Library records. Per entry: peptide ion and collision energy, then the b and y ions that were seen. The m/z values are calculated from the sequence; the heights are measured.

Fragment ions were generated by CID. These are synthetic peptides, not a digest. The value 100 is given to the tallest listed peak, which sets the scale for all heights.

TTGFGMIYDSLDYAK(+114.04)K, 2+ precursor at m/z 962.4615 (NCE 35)
389.25 / 18 [y(2)+]
407.19 / 2 [b(4)+]
460.29 / 15 [y(3)+]
464.21 / 1 [b(5)+]
527.26 / 2 [y(8)++]
595.25 / 5 [b(6)+]
623.35 / 37 [y(4)+]
665.34 / 69 [y(10)++]
708.34 / 14 [b(7)+]
730.86 / 6 [y(11)++]
738.38 / 32 [y(5)+]
759.37 / 10 [y(12)++]
832.90 / 21 [y(13)++]
851.46 / 17 [y(6)+]
861.41 / 49 [y(14)++]
871.40 / 12 [b(8)+]
889.41 / 3 [b(15)++]
911.94 / 12 [y(15)++]
938.49 / 56 [y(7)+]
986.43 / 11 [b(9)+]
1053.52 / 43 [y(8)+]
1073.46 / 1 [b(10)+]
1186.54 / 3 [b(11)+]
1216.58 / 100 [y(9)+]
1301.57 / 18 [b(12)+]
1329.67 / 47 [y(10)+]
1460.71 / 10 [y(11)+]
1464.64 / 5 [b(13)+]
1517.73 / 18 [y(12)+]
1535.67 / 12 [b(14)+]
1664.80 / 6 [y(13)+]
1721.82 / 2 [y(14)+]
1777.81 / 1 [b(15)+]

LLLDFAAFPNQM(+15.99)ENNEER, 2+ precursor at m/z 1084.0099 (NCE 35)
433.20 / 1 [y(3)+]
455.29 / 2 [b(4)+]
547.25 / 2 [y(4)+]
602.35 / 2 [b(5)+]
661.29 / 3 [y(5)+]
673.39 / 5 [b(6)+]
744.43 / 14 [b(7)+]
790.33 / 3 [y(6)+]
856.87 / 4 [y(14)++]
891.50 / 33 [b(8)+]
937.37 / 4 [y(7)+]
970.93 / 3 [y(16)++]
1065.43 / 2 [y(8)+]
1179.47 / 2 [y(9)+]
1230.65 / 2 [b(11)+]
1276.52 / 100 [y(10)+]
1377.69 / 1 [b(12)+]
1423.59 / 34 [y(11)+]
1494.63 / 13 [y(12)+]
1506.73 / 1 [b(13)+]
1565.66 / 4 [y(13)+]
1712.73 / 1 [y(14)+]

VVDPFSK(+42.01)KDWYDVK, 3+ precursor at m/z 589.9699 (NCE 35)
199.14 / 6 [b(2)+]
246.18 / 3 [y(2)+]
314.17 / 4 [b(3)+]
524.27 / 3 [y(4)+]
605.81 / 1 [y(9)++]
679.34 / 1 [y(10)++]
727.87 / 29 [y(11)++]
761.86 / 12 [b(12)++]
785.38 / 100 [y(12)++]
834.92 / 11 [y(13)++]

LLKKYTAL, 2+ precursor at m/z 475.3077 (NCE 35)
203.14 / 7 [y(2)+]
227.18 / 21 [b(2)+]
242.19 / 1 [b(4)++]
304.19 / 3 [y(3)+]
362.22 / 34 [y(6)++]
374.24 / 2 [b(6)++]
409.76 / 30 [b(7)++]
418.77 / 44 [y(7)++]
467.25 / 6 [y(4)+]
483.37 / 2 [b(4)+]
595.34 / 24 [y(5)+]
646.43 / 6 [b(5)+]
723.44 / 100 [y(6)+]
747.48 / 11 [b(6)+]
818.51 / 13 [b(7)+]
836.52 / 10 [y(7)+]

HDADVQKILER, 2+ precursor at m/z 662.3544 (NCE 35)
253.09 / 32 [b(2)+]
304.16 / 6 [y(2)+]
324.13 / 6 [b(3)+]
417.25 / 15 [y(3)+]
439.16 / 29 [b(4)+]
443.28 / 7 [y(7)++]
500.79 / 3 [y(8)++]
510.78 / 6 [b(9)++]
530.33 / 17 [y(4)+]
536.31 / 19 [y(9)++]
538.23 / 29 [b(5)+]
575.30 / 1 [b(10)++]
593.82 / 44 [y(10)++]
658.42 / 7 [y(5)+]
666.28 / 6 [b(6)+]
786.48 / 33 [y(6)+]
794.38 / 8 [b(7)+]
885.55 / 49 [y(7)+]
907.46 / 7 [b(8)+]
1000.58 / 31 [y(8)+]
1020.55 / 4 [b(9)+]
1071.62 / 100 [y(9)+]
1149.59 / 18 [b(10)+]
1186.64 / 32 [y(10)+]

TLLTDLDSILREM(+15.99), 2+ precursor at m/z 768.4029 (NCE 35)
328.22 / 11 [b(3)+]
429.27 / 11 [b(4)+]
451.20 / 28 [y(3)+]
544.30 / 11 [b(5)+]
554.27 / 6 [y(9)++]
564.28 / 44 [y(4)+]
604.79 / 33 [y(10)++]
621.36 / 6 [b(11)++]
657.38 / 17 [b(6)+]
661.34 / 100 [y(11)++]
677.37 / 17 [y(5)+]
685.88 / 22 [b(12)++]
717.88 / 11 [y(12)++]
879.42 / 67 [y(7)+]
972.52 / 17 [b(9)+]
992.51 / 17 [y(8)+]
1085.61 / 11 [b(10)+]
1107.54 / 61 [y(9)+]
1208.58 / 44 [y(10)+]
1241.71 / 11 [b(11)+]
1321.67 / 11 [y(11)+]
1370.75 / 11 [b(12)+]

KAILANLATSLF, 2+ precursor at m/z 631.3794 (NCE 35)
279.17 / 13 [y(2)+]
313.22 / 8 [b(3)+]
366.20 / 9 [y(3)+]
398.26 / 6 [b(8)++]
426.31 / 17 [b(4)+]
448.78 / 8 [b(9)++]
467.25 / 13 [y(4)+]
492.30 / 32 [b(10)++]
497.34 / 30 [b(5)+]
538.29 / 19 [y(5)+]
548.84 / 100 [b(11)++]
611.39 / 11 [b(6)+]
651.37 / 8 [y(6)+]
724.47 / 25 [b(7)+]
765.41 / 17 [y(7)+]
795.51 / 32 [b(8)+]
836.45 / 11 [y(8)+]
896.56 / 36 [b(9)+]
949.54 / 11 [y(9)+]
983.59 / 68 [b(10)+]
1062.62 / 2 [y(10)+]
1096.67 / 28 [b(11)+]

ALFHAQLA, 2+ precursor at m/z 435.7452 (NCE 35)
185.13 / 6 [b(2)+]
203.14 / 17 [y(2)+]
270.15 / 2 [y(5)++]
331.20 / 2 [y(3)+]
334.68 / 6 [b(6)++]
391.22 / 100 [b(7)++]
400.23 / 2 [y(7)++]
402.23 / 2 [y(4)+]
469.26 / 2 [b(4)+]
540.29 / 3 [b(5)+]
668.35 / 46 [b(6)+]
686.36 / 15 [y(6)+]
781.44 / 20 [b(7)+]

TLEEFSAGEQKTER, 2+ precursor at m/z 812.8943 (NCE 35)
304.16 / 3 [y(2)+]
344.18 / 6 [b(3)+]
405.21 / 15 [y(3)+]
424.22 / 2 [y(7)++]
459.74 / 2 [y(8)++]
473.22 / 10 [b(4)+]
503.25 / 6 [y(9)++]
533.30 / 15 [y(4)+]
576.79 / 17 [y(10)++]
620.29 / 5 [b(5)+]
641.31 / 31 [y(11)++]
661.36 / 34 [y(5)+]
705.83 / 67 [y(12)++]
707.32 / 5 [b(6)+]
762.37 / 11 [y(13)++]
778.36 / 3 [b(7)+]
790.41 / 33 [y(6)+]
835.38 / 1 [b(8)+]
847.43 / 89 [y(7)+]
918.46 / 56 [y(8)+]
964.43 / 4 [b(9)+]
1005.50 / 100 [y(9)+]
1092.48 / 3 [b(10)+]
1152.56 / 47 [y(10)+]
1220.58 / 2 [b(11)+]
1281.61 / 17 [y(11)+]
1321.63 / 3 [b(12)+]
1410.65 / 14 [y(12)+]
1450.67 / 10 [b(13)+]

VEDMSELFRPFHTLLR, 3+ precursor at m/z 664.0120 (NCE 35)
201.15 / 2 [y(3)++]
229.12 / 4 [b(2)+]
344.15 / 5 [b(3)+]
502.33 / 1 [y(4)+]
520.31 / 6 [y(8)++]
554.26 / 2 [b(9)++]
593.85 / 6 [y(9)++]
650.39 / 7 [y(10)++]
714.91 / 8 [y(11)++]
744.85 / 2 [b(12)++]
758.43 / 24 [y(12)++]
804.34 / 1 [b(7)+]
823.95 / 15 [y(13)++]
881.46 / 100 [y(14)++]
883.51 / 5 [y(7)+]
945.98 / 20 [y(15)++]
951.41 / 2 [b(8)+]

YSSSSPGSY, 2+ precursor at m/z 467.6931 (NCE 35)
182.08 / 22 [y(1)+]
251.10 / 4 [b(2)+]
269.11 / 4 [y(2)+]
326.13 / 2 [y(3)+]
338.13 / 2 [b(3)+]
423.19 / 100 [y(4)+]
425.17 / 10 [b(4)+]
510.22 / 18 [y(5)+]
512.20 / 46 [b(5)+]
597.25 / 2 [y(6)+]
609.25 / 3 [b(6)+]
666.27 / 5 [b(7)+]
684.28 / 1 [y(7)+]
753.30 / 33 [b(8)+]

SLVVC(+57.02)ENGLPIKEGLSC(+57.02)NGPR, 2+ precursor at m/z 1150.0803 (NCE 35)
443.24 / 1 [y(4)+]
559.29 / 1 [b(5)+]
603.27 / 3 [y(5)+]
664.34 / 2 [y(12)++]
688.33 / 1 [b(6)+]
690.30 / 8 [y(6)+]
802.38 / 1 [b(7)+]
803.38 / 3 [y(7)+]
806.42 / 4 [y(15)++]
859.40 / 4 [b(8)+]
860.40 / 24 [y(8)+]
870.94 / 2 [y(16)++]
950.95 / 9 [y(17)++]
972.48 / 7 [b(9)+]
989.45 / 17 [y(9)+]
1000.49 / 14 [y(18)++]
1050.02 / 8 [y(19)++]
1106.56 / 2 [y(20)++]
1117.54 / 28 [y(10)+]
1182.62 / 1 [b(11)+]
1230.63 / 2 [y(11)+]
1310.71 / 8 [b(12)+]
1327.68 / 100 [y(12)+]
1439.76 / 9 [b(13)+]
1440.76 / 11 [y(13)+]
1496.78 / 1 [b(14)+]
1497.78 / 14 [y(14)+]
1609.86 / 2 [b(15)+]
1611.83 / 10 [y(15)+]
1740.87 / 4 [y(16)+]
1900.90 / 7 [y(17)+]
1970.97 / 2 [b(18)+]

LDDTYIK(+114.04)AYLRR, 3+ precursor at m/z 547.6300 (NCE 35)
229.12 / 9 [b(2)+]
339.71 / 2 [y(5)++]
344.15 / 3 [b(3)+]
444.30 / 1 [y(3)+]
445.19 / 6 [b(4)+]
460.77 / 7 [y(6)++]
517.32 / 11 [y(7)++]
517.76 / 7 [b(8)++]
599.29 / 18 [b(9)++]
608.26 / 2 [b(5)+]
649.37 / 19 [y(9)++]
655.83 / 1 [b(10)++]
678.40 / 2 [y(5)+]
706.89 / 100 [y(10)++]
721.34 / 1 [b(6)+]
764.40 / 59 [y(11)++]